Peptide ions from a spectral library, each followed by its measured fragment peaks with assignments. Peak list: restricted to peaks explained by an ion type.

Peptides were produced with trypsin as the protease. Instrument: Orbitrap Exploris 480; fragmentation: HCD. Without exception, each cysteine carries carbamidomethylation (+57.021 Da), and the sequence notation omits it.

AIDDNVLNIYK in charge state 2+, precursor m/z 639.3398
129.102 3 y1-H2O+
130.086 2 y1-NH3+
136.076 2 immonium Y
147.113 7 y1+
157.133 100 a2+
185.128 26 b2+
228.133 4 internal-LN
229.117 2 internal-ID
231.061 2 internal-DD
300.155 5 b3+
310.175 14 y2+
327.202 2 internal-NVL
329.144 2 internal-DNV
341.219 2 internal-LNI
345.103 4 internal-DDN
415.182 2 b4+
423.261 5 y3+
444.171 6 internal-DDNV
512.196 2 b5-NH3+
520.275 2 y4-NH3+
537.302 13 y4+
611.266 2 b6-NH3+
628.291 3 b6+
650.387 23 y5+
749.459 6 y6+
863.497 8 y7+
978.525 12 y8+
1075.546 2 y9-H2O+
1076.530 6 y9-NH3+
1093.551 57 y9+
Estimated probability: 0.99

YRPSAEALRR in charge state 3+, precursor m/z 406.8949
102.055 17 immonium E
112.087 12 immonium R-NH3
136.075 39 immonium Y
175.118 31 y1+
249.661 5 y4-NH3++
258.174 52 y4++
300.506 8 y8+++
303.145 26 b2-NH3+
314.192 7 y2-NH3+
320.171 15 b2+
400.888 9 precursor-H2O+++
401.219 24 precursor-NH3+++
427.275 10 y3-NH3+
441.745 7 y8-NH3++
450.256 100 y8++
498.315 12 y4-NH3+
504.255 7 b4+
519.795 7 y9-NH3++
522.781 17 b9++
575.293 15 b5+
676.340 7 a6+
704.331 24 b6+
Estimated probability: 0.99

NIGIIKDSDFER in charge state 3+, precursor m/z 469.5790
120.081 21 immonium F
175.119 64 y1+
200.139 100 a2+
304.161 70 y2+
357.214 19 internal-IKD
448.710 16 y7++
451.230 21 y3+
505.252 28 y8++
590.303 52 y10++
653.286 20 y5+
768.318 55 y6+
896.411 34 y7+
1009.498 15 y8+
Estimated probability: 0.99